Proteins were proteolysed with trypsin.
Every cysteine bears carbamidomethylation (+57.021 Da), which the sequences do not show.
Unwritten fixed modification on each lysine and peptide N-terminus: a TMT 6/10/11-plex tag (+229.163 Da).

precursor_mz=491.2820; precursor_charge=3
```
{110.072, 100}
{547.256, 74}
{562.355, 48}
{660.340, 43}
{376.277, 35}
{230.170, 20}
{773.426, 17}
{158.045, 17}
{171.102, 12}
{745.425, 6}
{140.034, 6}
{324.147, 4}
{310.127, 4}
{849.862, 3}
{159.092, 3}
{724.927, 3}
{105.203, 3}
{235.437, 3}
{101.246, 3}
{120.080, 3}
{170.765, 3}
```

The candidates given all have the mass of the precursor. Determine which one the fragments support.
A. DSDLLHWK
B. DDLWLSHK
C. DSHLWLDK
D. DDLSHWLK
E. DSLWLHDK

It is A, DSDLLHWK. b and y ions matched to peaks: 5 for A, 1 for B, 1 for C, 2 for D and 1 for E.

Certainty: very high, 98%
Fragment annotation: Imm-H = 110.072, Imm-W = 159.092, tag ion = 230.170, internal HW = 324.147, y1 = 376.277, b3 = 547.256, y2 = 562.355, b4 = 660.340, a5 = 745.425, b5 = 773.426